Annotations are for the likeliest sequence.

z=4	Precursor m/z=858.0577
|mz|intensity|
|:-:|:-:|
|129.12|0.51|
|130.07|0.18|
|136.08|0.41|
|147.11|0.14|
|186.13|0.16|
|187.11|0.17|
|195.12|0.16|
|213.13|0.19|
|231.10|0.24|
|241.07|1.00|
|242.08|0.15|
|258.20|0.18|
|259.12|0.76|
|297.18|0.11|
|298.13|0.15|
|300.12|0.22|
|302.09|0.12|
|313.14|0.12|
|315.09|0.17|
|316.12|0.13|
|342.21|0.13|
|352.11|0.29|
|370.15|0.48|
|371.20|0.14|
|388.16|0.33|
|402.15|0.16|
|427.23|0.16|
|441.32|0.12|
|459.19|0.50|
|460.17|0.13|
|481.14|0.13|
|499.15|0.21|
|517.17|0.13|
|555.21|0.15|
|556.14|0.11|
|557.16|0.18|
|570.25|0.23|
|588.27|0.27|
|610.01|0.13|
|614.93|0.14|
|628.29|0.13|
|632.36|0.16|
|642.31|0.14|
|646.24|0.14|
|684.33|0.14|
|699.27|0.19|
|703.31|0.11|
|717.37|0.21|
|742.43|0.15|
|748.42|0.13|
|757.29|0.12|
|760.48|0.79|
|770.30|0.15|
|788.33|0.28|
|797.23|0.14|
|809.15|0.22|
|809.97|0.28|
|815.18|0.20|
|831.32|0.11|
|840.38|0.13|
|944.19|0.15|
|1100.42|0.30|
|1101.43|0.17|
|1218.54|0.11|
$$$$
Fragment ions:
147.11	y(1) +K
557.16	y(5)
815.18	y(7) +EE
259.12	b(2) +EE
388.16	b(3) +E
517.17	b(4) +E
646.24	b(5) +E
703.31	b(6) +G
831.32	b(7) +Q
1218.54	b(10) +EEE
129.12	y(1)-H2O
258.20	y(2)-H2O
402.15	y(4)-H3PO4
459.19	y(5)-H3PO4
588.27	y(6)-H3PO4
717.37	y(7)-H3PO4
797.23	y(7)-H2O
788.33	y(8)-H3PO4
241.07	b(2)-H2O
370.15	b(3)-H2O
499.15	b(4)-H2O
628.29	b(5)-H2O
231.10	a(2)
371.20	b(3)-H2O M+1
460.17	y(5)-H3PO4 M+1
Peptide call: EEEEEGQEEEEEEDEGVKS(+79.97)DQAEEGGS(+79.97)EK, confident
Error: +0.9 ppm
Share of listed intensity explained: 48%
Residues whose order the peaks leave open: E11-A22, G25-E28

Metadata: The sample originates from Mus musculus. MS instrument: Orbitrap Fusion Lumos. Fragment masses are of low resolution, good to about 0.5 m/z.